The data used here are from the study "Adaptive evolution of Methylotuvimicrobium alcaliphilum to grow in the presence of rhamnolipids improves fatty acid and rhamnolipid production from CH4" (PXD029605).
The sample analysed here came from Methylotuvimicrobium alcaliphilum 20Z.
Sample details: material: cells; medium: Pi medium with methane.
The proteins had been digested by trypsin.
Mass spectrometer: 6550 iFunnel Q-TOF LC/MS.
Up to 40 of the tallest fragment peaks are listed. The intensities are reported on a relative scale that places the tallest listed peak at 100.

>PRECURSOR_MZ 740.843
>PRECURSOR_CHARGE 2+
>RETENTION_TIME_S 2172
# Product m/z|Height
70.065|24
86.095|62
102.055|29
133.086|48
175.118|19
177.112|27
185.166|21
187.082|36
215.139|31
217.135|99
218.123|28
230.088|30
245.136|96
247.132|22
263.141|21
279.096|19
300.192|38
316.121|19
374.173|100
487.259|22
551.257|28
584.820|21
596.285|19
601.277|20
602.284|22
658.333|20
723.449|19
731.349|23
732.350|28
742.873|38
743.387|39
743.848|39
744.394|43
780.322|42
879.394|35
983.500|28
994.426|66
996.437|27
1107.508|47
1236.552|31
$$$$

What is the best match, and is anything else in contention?
MLEIDVDNFNDR
Confidence: high, 90%

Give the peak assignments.
175.118: y_1 +R
551.257: y_4 +FND
780.322: y_6 +DN
879.394: y_7 +V
994.426: y_8 +D
1107.508: y_9 +I
1236.552: y_10 +E
245.136: b_2 +ML
374.173: b_3 +E
487.259: b_4 +I
602.284: b_5 +D
217.135: a_2
86.095: imm(L/I)
102.055: imm(E)

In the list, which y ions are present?
y1, y4, y6, y7, y8, y9 and y10.

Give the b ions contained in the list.
b2, b3, b4 and b5.

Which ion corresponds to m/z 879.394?
m/z 879.394 represents y_7, namely the last 7 residues (VDNFNDR), charge 1+.

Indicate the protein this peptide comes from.
Cytoplasmic protein,SciH (sciH, G4T2W4), residues 60 to 71.